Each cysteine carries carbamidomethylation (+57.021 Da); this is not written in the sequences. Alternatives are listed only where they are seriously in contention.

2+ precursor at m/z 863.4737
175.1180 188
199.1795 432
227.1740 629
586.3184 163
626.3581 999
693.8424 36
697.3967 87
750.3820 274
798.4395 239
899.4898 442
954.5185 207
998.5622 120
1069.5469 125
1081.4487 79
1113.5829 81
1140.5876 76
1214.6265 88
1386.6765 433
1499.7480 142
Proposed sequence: ILIGDTDVTTAPPKER
How sure: firm, 99%
Modified residues: none; Calculated mass: 1724.9309 Da; Mass error: +1.1 ppm; Cleavages seen: 10 of 15; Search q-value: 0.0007; Measured neutral mass: 1724.933 Da
Peak assignments:
175.12 y1
199.18 a2
227.17 b2
626.36 y5
693.84 y13(2+)
697.40 y6
750.38 y14(2+)
798.44 y7
899.49 y8
998.56 y9
1113.58 y10
1214.63 y11
1386.68 y13
1499.75 y14

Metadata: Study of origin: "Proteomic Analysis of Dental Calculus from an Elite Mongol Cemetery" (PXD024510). For digestion, trypsin was used. What were the spectra measured on? Q Exactive.